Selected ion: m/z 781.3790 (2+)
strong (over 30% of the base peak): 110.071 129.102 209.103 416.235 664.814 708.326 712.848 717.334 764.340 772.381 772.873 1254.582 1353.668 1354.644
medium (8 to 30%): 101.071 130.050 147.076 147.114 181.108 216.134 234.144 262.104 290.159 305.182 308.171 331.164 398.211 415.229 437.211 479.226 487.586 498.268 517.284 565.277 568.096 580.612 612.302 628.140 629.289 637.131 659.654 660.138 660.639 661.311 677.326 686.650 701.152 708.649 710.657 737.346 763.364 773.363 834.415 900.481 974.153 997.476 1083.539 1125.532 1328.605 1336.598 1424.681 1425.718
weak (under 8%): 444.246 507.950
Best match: HAVEQYRAQC(+71.04)ASK
ID confidence: strong
Next best: none close
Chemical formula: C65H104N22O21S
Theoretical neutral mass: 1560.7467 Da
Matched intensity: 62%
Backbone bonds with an ion: 10 of 12
Organism: Akkermansia muciniphila
Measured neutral mass: 1560.743 Da
Stretches of unproven order: R7-Q9
Fragment annotation:
- 147.11: y1 +K
- 234.14: y2 +S
- 305.18: y3 +A
- 479.23: y4 +C(+71.04)
- 834.42: y7 +RAQ
- 997.48: y8 +Y
- 1125.53: y9 +Q
- 1254.58: y10 +E
- 1353.67: y11 +V
- 677.33: y11(2+)
- 1424.68: y12 +A
- 712.85: y12(2+)
- 209.10: b2 +HA
- 308.17: b3 +V
- 437.21: b4 +E
- 565.28: b5 +Q
- 1083.54: b9
- 629.29: b10(2+) +C(+71.04)
- 1328.61: b11 +A
- 664.81: b11(2+)
- 708.33: b12(2+) +S
- 129.10: y1-H2O
- 216.13: y2-H2O
- 290.16: b3-H2O
- 181.11: a2
- 772.38: precursor-H2O(2+)
- 772.87: precursor-NH3(2+)
- 101.07: imm. Q
- 110.07: imm. H

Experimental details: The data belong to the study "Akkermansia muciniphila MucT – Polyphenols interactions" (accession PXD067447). The sample was sourced from Akkermansia muciniphila ATCC BAA-835. Recorded for this sample: strain: MucT (ATCC BAA-835); material: cells; medium: basal medium; treatment: vehicle control; time: 12 h. Cleavage enzyme: trypsin. Instrument: Orbitrap Exploris 480 (fragmentation by HCD).